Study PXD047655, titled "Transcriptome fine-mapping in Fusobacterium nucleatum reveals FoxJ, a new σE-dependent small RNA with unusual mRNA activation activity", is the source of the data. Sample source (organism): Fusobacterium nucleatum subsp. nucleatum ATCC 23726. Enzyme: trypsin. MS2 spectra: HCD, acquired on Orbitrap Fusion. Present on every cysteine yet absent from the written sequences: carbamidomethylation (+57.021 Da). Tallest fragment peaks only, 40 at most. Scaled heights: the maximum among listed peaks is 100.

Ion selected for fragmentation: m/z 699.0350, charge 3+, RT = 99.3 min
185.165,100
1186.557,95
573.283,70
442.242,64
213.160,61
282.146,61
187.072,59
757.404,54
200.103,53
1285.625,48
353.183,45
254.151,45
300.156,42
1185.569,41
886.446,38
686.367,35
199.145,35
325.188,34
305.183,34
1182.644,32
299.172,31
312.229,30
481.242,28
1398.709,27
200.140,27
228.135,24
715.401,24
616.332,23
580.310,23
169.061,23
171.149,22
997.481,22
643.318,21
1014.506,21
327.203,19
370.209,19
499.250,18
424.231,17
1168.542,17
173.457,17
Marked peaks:
169.061,b2-H2O+
171.149,int. VV-CO
185.165,int. VL-CO
187.072,b2+
199.145,int. VV
200.103,int. AQ
200.140,y2-H2O+
213.160,int. VL
228.135,int. QV
282.146,b3-H2O+
299.172,int. AQV
300.156,b3+
305.183,y3+
312.229,int. VVL
327.203,int. QVV
353.183,b4-H2O+
370.209,int. GLAQ
424.231,y4-H2O+
442.242,y4+
481.242,b5-H2O+
499.250,b5+
573.283,y5+
580.310,b6-H2O+
643.318,y12++
686.367,y6+
757.404,y7+
886.446,y8+
997.481,y9-NH3+
1014.506,y9+
1168.542,y11-H2O+
1186.557,y11+
1285.625,y12+
1398.709,y13+
Leading candidate: EGLAQVVLVGN[+0.9840]QEAIMHSAK - 95%
PTMs: deamidation on N11 | Elemental formula: C90H151N25O30S | Theoretical neutral mass: 2094.0779 Da | Bonds covered: 13 of 19 | Protein match: Phosphate acetyltransferase (pta, D5RD20) | Measured neutral mass: 2094.083 Da | Order not fixed by the main ion series: E1-G2, A4-Q5, G10-N11, S18-K20